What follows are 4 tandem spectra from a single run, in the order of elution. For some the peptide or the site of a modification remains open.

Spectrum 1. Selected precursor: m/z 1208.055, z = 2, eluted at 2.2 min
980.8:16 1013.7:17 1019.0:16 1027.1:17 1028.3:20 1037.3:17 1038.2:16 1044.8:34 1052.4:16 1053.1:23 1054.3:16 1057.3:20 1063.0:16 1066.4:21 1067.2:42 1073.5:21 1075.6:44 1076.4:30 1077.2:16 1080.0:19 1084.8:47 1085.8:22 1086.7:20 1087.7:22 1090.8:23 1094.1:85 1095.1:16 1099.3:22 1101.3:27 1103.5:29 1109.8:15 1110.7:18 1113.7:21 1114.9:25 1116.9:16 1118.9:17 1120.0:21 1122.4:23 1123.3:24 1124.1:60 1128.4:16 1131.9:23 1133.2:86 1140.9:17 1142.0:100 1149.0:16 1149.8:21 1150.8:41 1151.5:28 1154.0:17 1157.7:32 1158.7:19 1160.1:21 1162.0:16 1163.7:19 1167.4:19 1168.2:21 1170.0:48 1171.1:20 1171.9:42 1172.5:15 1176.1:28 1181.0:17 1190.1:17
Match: unidentified

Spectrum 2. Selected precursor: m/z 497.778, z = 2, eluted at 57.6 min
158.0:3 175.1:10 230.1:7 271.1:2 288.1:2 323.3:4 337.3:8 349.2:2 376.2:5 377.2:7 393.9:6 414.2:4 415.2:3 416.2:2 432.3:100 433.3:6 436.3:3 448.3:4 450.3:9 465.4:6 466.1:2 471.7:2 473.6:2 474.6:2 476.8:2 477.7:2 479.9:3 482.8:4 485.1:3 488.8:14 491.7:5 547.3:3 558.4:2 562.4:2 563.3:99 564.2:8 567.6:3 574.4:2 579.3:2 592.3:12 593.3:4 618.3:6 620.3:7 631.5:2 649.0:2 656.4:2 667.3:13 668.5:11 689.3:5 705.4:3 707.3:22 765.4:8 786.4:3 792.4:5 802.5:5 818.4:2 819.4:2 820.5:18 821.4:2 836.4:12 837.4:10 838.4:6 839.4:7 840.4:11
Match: [TMT6plex]-FADGSIR, probability 90%
Annotation:
175.1,y1
432.3,y4
547.3,y5
618.3,y6
377.2,b1
448.3,b2
563.3,b3
620.3,b4
707.3,b5
820.5,b6
414.2,y4-H2O
689.3,b5-H2O
802.5,b6-H2O
349.2,a1
592.3,a4
792.4,a6
488.8,prec-H2O²⁺
433.3,y4 M+1
564.2,b3 M+1
821.4,b6 M+1

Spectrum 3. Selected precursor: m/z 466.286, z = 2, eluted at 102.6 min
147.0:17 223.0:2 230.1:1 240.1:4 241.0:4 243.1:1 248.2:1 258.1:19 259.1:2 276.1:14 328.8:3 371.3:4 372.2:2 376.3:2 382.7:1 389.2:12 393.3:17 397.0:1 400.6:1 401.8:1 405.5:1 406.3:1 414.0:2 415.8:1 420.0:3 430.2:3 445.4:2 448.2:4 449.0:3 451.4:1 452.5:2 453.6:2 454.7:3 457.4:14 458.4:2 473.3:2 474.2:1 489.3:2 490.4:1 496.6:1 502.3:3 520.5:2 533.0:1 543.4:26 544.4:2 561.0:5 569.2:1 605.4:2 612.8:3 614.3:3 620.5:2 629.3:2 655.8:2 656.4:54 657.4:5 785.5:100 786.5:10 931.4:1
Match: unassigned

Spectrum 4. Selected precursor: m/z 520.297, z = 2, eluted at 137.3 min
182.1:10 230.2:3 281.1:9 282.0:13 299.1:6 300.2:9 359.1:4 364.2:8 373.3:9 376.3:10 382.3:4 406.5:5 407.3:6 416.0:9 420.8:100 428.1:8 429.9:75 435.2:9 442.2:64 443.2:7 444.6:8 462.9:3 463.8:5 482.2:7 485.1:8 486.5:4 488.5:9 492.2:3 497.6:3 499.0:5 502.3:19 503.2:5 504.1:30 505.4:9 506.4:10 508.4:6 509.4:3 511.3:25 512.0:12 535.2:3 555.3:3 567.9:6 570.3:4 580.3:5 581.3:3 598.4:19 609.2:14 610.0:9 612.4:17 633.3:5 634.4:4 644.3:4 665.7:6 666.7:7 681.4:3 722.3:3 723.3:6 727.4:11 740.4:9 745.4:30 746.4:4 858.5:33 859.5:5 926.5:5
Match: not identified

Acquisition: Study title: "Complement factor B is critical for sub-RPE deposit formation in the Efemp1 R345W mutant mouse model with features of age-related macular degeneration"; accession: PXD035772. Organism: Mus musculus. The study tests whether alternative complement pathway factor B (Cfb) is needed for sub-RPE deposit formation in Efemp1 R345W knock-in mice, a model with features of age-related macular degeneration. Eye proteomes from aged mice of different genotypes were compared by TMT11 multiplexed quantitative proteomics. All runs are fractions of one pooled labelled sample. The peptides come from proteins digested with trypsin. Tandem mass spectra were obtained on Orbitrap Fusion Lumos by means of CID fragmentation. The fragment scans are low resolution (about ±0.5 m/z).